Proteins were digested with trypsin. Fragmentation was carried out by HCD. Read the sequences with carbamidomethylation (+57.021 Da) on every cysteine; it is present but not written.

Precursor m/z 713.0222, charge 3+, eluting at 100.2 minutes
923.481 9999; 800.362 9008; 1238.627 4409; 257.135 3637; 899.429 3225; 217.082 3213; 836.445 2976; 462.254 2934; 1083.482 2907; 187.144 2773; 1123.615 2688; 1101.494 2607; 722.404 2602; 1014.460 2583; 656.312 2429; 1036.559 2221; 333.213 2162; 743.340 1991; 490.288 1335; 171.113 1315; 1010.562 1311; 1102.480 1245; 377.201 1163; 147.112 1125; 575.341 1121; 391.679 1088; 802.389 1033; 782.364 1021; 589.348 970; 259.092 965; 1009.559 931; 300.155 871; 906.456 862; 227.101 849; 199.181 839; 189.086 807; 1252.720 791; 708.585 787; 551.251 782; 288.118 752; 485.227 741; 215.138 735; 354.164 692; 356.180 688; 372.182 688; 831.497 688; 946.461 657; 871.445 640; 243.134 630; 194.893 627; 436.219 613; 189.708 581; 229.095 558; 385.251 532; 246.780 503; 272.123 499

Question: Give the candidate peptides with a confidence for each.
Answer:
#1 (carb)-GRPGSGTSGVDSLSNFIESVK | 99%

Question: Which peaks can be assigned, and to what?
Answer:
y1: 147.112
y3: 333.213
y4: 462.254
y5: 575.341
y6: 722.404
y7: 836.445
y8: 923.481
y9: 1036.559
y10: 1123.615
y11: 1238.627
b2: 257.135
b7: 656.312
b8: 743.340
b8^2: 372.182
b9: 800.362
b10: 899.429
b11: 1014.460
b12: 1101.494
b12^2: 551.251
y8-NH3: 906.456
b9-H2O: 782.364
b9-H2O^2: 391.679
b12-H2O: 1083.482
internal-TS: 189.086
internal-IE-CO: 215.138
internal-ES: 217.082
internal-IE: 243.134
internal-GVD: 272.123

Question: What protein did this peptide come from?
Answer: RNA-binding protein 12B (RBM12B, Q8IXT5), residues 94 to 114.